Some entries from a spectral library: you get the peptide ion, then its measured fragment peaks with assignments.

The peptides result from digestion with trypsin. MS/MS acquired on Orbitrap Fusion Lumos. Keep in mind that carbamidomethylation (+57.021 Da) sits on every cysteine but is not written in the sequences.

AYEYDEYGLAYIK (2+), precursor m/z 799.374
BEGIN PEAKS
m/z 101.070 I 1
m/z 102.054 I 5 [E immonium]
m/z 104.052 I 1
m/z 110.071 I 10
m/z 118.350 I 1
m/z 120.080 I 6
m/z 129.102 I 5 [y1-H2O]
m/z 130.086 I 4 [y1-NH3]
m/z 136.076 I 60 [Y immonium]
m/z 141.103 I 1
m/z 147.113 I 12 [y1]
m/z 159.113 I 4
m/z 175.118 I 5
m/z 178.212 I 7
m/z 182.081 I 2
m/z 183.149 I 2
m/z 187.107 I 4
m/z 200.139 I 6
m/z 201.087 I 2
m/z 202.084 I 2
m/z 207.112 I 100 [a2]
m/z 215.138 I 3
m/z 219.149 I 4
m/z 235.107 I 46 [b2]
m/z 240.099 I 3
m/z 242.149 I 6 [internal GLA]
m/z 242.186 I 2 [y2-H2O]
m/z 243.134 I 5
m/z 245.075 I 7 [internal DE]
m/z 247.107 I 6
m/z 247.144 I 6
m/z 249.158 I 3
m/z 260.196 I 10 [y2]
m/z 265.118 I 13 [internal YE-CO]
m/z 275.102 I 5 [internal YE-H2O]
m/z 293.111 I 14 [internal YE]
m/z 310.140 I 6
m/z 328.190 I 2
m/z 334.176 I 2 [internal YGL]
m/z 345.213 I 2
m/z 361.234 I 2
m/z 364.150 I 10 [b3]
m/z 371.412 I 2
m/z 371.558 I 2
m/z 377.219 I 3
m/z 390.129 I 10 [internal EYD-H2O]
m/z 405.211 I 6 [internal YGLA]
m/z 408.141 I 7 [internal EYD]
m/z 423.260 I 14 [y3]
m/z 445.212 I 3
m/z 465.161 I 4 [internal DEYG]
m/z 482.201 I 2
m/z 491.191 I 2
m/z 494.295 I 17 [y4]
m/z 516.244 I 3
m/z 519.173 I 2
m/z 533.307 I 3
m/z 540.287 I 2
m/z 568.275 I 3
m/z 578.244 I 4
m/z 607.377 I 4 [y5]
m/z 649.282 I 6
m/z 653.376 I 2
m/z 664.402 I 24 [y6]
m/z 670.355 I 2
m/z 682.233 I 2
m/z 697.319 I 3
m/z 739.247 I 2
m/z 773.411 I 2
m/z 784.355 I 3
m/z 794.329 I 2
m/z 812.348 I 6
m/z 827.460 I 16 [y7]
m/z 938.496 I 3 [y8-H2O]
m/z 956.507 I 9 [y8]
m/z 1041.438 I 2
m/z 1071.538 I 19 [y9]
m/z 1234.602 I 24 [y10]
m/z 1248.521 I 3
m/z 1312.535 I 2
m/z 1345.612 I 2
m/z 1363.632 I 12 [y11]
END PEAKS
Assignment confidence: near certain

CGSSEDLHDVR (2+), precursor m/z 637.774
BEGIN PEAKS
m/z 102.054 I 2 [E immonium]
m/z 110.065 I 1
m/z 110.071 I 14 [H immonium]
m/z 116.016 I 2
m/z 116.070 I 2
m/z 127.050 I 13
m/z 129.066 I 2
m/z 130.086 I 2
m/z 133.042 I 20 [a1]
m/z 145.043 I 4
m/z 147.113 I 3
m/z 158.091 I 5 [y1-NH3]
m/z 173.037 I 4
m/z 175.119 I 25 [y1]
m/z 189.089 I 2
m/z 190.063 I 8 [a2]
m/z 195.087 I 4
m/z 215.142 I 2
m/z 218.059 I 28 [b2]
m/z 223.155 I 3 [internal LH-CO]
m/z 240.095 I 2
m/z 249.099 I 3
m/z 251.149 I 4 [internal LH]
m/z 253.092 I 4 [internal HD]
m/z 260.071 I 3
m/z 274.187 I 100 [y2]
m/z 278.123 I 4
m/z 287.080 I 6 [b3-H2O]
m/z 288.065 I 4
m/z 291.167 I 5
m/z 294.177 I 4
m/z 304.159 I 4
m/z 305.091 I 24 [b3]
m/z 324.129 I 5
m/z 329.090 I 3
m/z 357.086 I 3
m/z 366.175 I 4 [internal DLH]
m/z 374.111 I 6 [b4-H2O]
m/z 378.197 I 5
m/z 388.220 I 12
m/z 389.155 I 8
m/z 389.214 I 17 [y3]
m/z 400.127 I 2
m/z 417.153 I 3
m/z 481.207 I 3
m/z 485.731 I 4 [y8(2+)]
m/z 486.127 I 3
m/z 496.246 I 5
m/z 509.219 I 3
m/z 513.280 I 8
m/z 526.272 I 32 [y4]
m/z 529.247 I 5 [y9(2+)]
m/z 541.079 I 2
m/z 557.759 I 2 [y10(2+)]
m/z 619.773 I 3
m/z 620.254 I 4
m/z 628.769 I 8 [p-H2O(2+)]
m/z 754.382 I 34 [y6]
m/z 784.306 I 3
m/z 841.332 I 3
m/z 858.376 I 6
m/z 865.402 I 4
m/z 883.416 I 25 [y7]
m/z 886.349 I 3
m/z 970.453 I 38 [y8]
m/z 984.330 I 5
m/z 1001.363 I 9 [b9]
m/z 1057.483 I 26 [y9]
m/z 1114.507 I 23 [y10]
m/z 1257.518 I 19
END PEAKS
Assignment confidence: near certain

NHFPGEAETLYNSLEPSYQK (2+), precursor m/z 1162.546
BEGIN PEAKS
m/z 110.071 I 4 [H immonium]
m/z 136.075 I 6 [Y immonium]
m/z 175.118 I 5
m/z 207.088 I 2
m/z 217.072 I 2
m/z 223.107 I 3
m/z 224.113 I 4 [a2]
m/z 225.123 I 2
m/z 235.082 I 31 [b2-NH3]
m/z 242.149 I 13
m/z 252.109 I 100 [b2]
m/z 257.163 I 3 [y2-H2O]
m/z 258.151 I 8
m/z 275.172 I 6 [y2]
m/z 284.126 I 9
m/z 292.129 I 8 [internal YQ]
m/z 313.128 I 2
m/z 322.153 I 3
m/z 330.144 I 2
m/z 336.144 I 3
m/z 340.140 I 2
m/z 354.155 I 2
m/z 355.160 I 6 [internal PGEA]
m/z 364.139 I 7
m/z 365.181 I 4
m/z 381.165 I 10 [b3-H2O]
m/z 382.150 I 14 [b3-NH3]
m/z 387.198 I 9
m/z 399.177 I 58 [b3]
m/z 405.212 I 7
m/z 410.181 I 2
m/z 420.185 I 2
m/z 422.240 I 3
m/z 431.194 I 2 [internal FPGE]
m/z 438.233 I 5 [y3]
m/z 451.193 I 2
m/z 459.187 I 2
m/z 466.190 I 2
m/z 476.214 I 7 [internal PSYQ]
m/z 484.204 I 10 [internal PGEAE]
m/z 502.223 I 3
m/z 516.245 I 2
m/z 525.267 I 4 [y4]
m/z 533.269 I 6
m/z 535.325 I 4
m/z 567.239 I 5
m/z 585.251 I 5 [internal PGEAET]
m/z 604.309 I 3 [y5-H2O]
m/z 605.287 I 3 [y5-NH3]
m/z 622.318 I 58 [y5]
m/z 646.354 I 4
m/z 650.349 I 2
m/z 670.338 I 4
m/z 680.325 I 5
m/z 698.336 I 8
m/z 751.353 I 8 [y6]
m/z 753.332 I 3 [b7]
m/z 843.386 I 3 [b15-NH3(2+)]
m/z 845.407 I 2
m/z 860.450 I 2
m/z 861.407 I 8
m/z 864.441 I 4 [y7]
m/z 882.376 I 2 [b8]
m/z 939.465 I 3
m/z 951.472 I 6 [y8]
m/z 956.492 I 6
m/z 957.478 I 5
m/z 975.443 I 4
m/z 983.425 I 3 [b9]
m/z 1020.480 I 3
m/z 1021.510 I 2
m/z 1036.997 I 2 [y18(2+)]
m/z 1044.477 I 2
m/z 1045.439 I 2
m/z 1048.471 I 2
m/z 1062.474 I 4
m/z 1065.536 I 7 [y9]
m/z 1066.522 I 3
m/z 1078.492 I 5 [b10-H2O]
m/z 1087.561 I 2
m/z 1121.571 I 6
m/z 1122.052 I 8
m/z 1122.533 I 3
m/z 1130.085 I 33
m/z 1130.570 I 82
m/z 1154.052 I 5 [p-NH3(2+)]
m/z 1157.534 I 3
m/z 1228.572 I 10 [y10]
m/z 1269.569 I 6
m/z 1286.589 I 4
m/z 1304.602 I 5
m/z 1341.644 I 3 [y11]
m/z 1382.658 I 2
m/z 1399.690 I 35
m/z 1399.708 I 4
m/z 1464.688 I 16
m/z 1498.686 I 3
m/z 1642.799 I 2 [y14]
m/z 1925.896 I 9 [y17]
m/z 1958.382 I 2
END PEAKS
Assignment confidence: near certain

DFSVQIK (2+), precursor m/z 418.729
BEGIN PEAKS
m/z 101.071 I 8 [Q immonium]
m/z 120.081 I 33 [F immonium]
m/z 129.102 I 6 [y1-H2O]
m/z 130.065 I 4
m/z 130.086 I 4 [y1-NH3]
m/z 147.113 I 10 [y1]
m/z 159.113 I 8 [internal SV-CO]
m/z 172.075 I 4
m/z 175.086 I 16
m/z 187.107 I 9 [internal SV]
m/z 190.086 I 6
m/z 196.144 I 2
m/z 197.128 I 1
m/z 207.112 I 1
m/z 214.155 I 4 [internal QI-CO]
m/z 217.097 I 8
m/z 218.080 I 3
m/z 224.139 I 3
m/z 228.134 I 6 [internal VQ]
m/z 233.165 I 1
m/z 235.107 I 100 [a2]
m/z 242.150 I 3 [internal QI]
m/z 242.186 I 2 [y2-H2O]
m/z 245.092 I 3 [b2-H2O]
m/z 260.196 I 16 [y2]
m/z 263.102 I 6 [b2]
m/z 286.117 I 1
m/z 297.155 I 1 [internal SVQ-H2O]
m/z 315.097 I 1
m/z 315.166 I 35 [internal SVQ]
m/z 332.122 I 4 [b3-H2O]
m/z 350.134 I 1 [b3]
m/z 370.244 I 10 [y3-H2O]
m/z 371.229 I 15 [y3-NH3]
m/z 388.255 I 10 [y3]
m/z 428.249 I 3 [internal SVQI]
m/z 487.323 I 11 [y4]
m/z 557.330 I 1 [y5-NH3]
m/z 574.354 I 49 [y5]
m/z 584.340 I 2
m/z 722.422 I 1
m/z 801.414 I 1
END PEAKS
Assignment confidence: near certain